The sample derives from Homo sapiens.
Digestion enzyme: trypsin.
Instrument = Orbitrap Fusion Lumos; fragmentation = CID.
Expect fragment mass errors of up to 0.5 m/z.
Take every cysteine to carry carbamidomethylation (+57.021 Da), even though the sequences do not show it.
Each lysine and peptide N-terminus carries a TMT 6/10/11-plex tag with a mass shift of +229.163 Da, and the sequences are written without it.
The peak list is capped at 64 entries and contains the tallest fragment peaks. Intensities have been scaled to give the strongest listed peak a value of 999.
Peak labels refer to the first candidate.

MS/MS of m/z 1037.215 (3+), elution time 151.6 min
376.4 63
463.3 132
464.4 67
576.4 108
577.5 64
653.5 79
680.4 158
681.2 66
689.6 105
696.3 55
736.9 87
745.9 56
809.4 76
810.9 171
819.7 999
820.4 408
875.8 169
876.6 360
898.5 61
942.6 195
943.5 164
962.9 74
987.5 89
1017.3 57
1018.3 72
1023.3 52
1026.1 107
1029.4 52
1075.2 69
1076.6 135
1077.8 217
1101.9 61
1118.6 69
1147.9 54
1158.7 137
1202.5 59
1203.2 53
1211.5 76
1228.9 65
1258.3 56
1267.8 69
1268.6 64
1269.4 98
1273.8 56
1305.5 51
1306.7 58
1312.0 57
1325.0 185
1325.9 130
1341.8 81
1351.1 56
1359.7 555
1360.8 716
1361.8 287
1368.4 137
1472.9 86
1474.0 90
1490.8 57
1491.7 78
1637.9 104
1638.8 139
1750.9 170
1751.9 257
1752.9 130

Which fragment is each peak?
376.4	y1
463.3	y2
576.4	y3
680.4	y11²⁺
689.6	y4
736.9	y12²⁺
819.7	b12²⁺
875.8	b13²⁺ or y6
942.6	b6
962.9	y7
1029.4	b7
1076.6	y8
1147.9	y9
1158.7	b8
1267.8	b21²⁺
1305.5	b9
1341.8	y11-H2O
1359.7	y11
1472.9	y12
1490.8	b11
1637.9	b12
1750.9	b13

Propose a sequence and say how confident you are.
NQEDLLSEFGQFLPDANSSVLLSK
Confidence in the match: 99%

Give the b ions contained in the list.
b6, b7, b8, b9, b11, b12, b13 and b21.

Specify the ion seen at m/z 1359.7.
m/z 1359.7 is y11: the last 11 residues (PDANSSVLLSK), charge 1+.